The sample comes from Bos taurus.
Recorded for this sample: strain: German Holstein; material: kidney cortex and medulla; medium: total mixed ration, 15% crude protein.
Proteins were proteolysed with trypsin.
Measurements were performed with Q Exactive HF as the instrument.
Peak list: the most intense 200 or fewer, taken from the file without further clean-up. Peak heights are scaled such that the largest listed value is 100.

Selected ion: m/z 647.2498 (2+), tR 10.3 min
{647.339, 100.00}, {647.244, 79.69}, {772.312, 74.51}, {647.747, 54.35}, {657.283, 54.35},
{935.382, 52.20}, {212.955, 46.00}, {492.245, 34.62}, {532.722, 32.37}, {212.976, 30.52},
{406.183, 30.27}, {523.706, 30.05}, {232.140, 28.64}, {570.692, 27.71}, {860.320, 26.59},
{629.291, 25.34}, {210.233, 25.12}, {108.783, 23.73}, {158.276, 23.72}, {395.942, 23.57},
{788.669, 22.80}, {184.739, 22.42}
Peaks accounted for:
232.140 y(2)
406.183 y(3)
523.706 y(8)-H2O^2
532.722 y(8)^2
647.244 p^2
647.747 p^2 13C
657.283 y(5)
772.312 y(6)
935.382 y(7)
Peptide candidates:
1. GGDEYDNHC[+71.0371]GR [99%]
Calculated mass: 1292.4840 Da | Error: +0.8 ppm | Share of listed intensity explained: 50% | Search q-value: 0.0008 | Stretches of unproven order: G1-D3, N7-H8, G10-R11